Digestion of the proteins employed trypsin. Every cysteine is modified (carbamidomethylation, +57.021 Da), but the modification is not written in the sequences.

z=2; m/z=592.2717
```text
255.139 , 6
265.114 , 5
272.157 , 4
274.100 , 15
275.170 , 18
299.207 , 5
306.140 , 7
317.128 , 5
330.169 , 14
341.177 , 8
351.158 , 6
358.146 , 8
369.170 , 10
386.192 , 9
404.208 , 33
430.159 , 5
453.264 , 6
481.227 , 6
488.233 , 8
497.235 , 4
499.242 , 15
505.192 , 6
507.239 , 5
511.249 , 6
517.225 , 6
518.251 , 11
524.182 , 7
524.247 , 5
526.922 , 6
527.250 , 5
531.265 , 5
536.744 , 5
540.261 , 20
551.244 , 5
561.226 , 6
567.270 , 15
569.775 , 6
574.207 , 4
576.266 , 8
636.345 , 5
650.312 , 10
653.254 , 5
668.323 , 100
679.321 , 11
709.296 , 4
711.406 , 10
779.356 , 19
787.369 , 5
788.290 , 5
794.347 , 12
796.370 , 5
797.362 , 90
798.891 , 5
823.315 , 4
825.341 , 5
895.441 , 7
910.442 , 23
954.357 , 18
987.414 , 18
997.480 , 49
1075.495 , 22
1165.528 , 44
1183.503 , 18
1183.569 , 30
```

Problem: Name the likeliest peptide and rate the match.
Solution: GESLETYEAGK (very high, 99%)

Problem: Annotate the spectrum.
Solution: 668.323 = y6, 797.362 = y7, 997.480 = y9, 404.208 = y4, 910.442 = y8, 779.356 = y7-H2O, 275.170 = y3, 567.270 = y5, 274.100 = b3, 499.242 = y9++, 369.170 = b4-H2O, 650.312 = y6-H2O, 507.239 = internal-LETY, 265.114 = internal-TY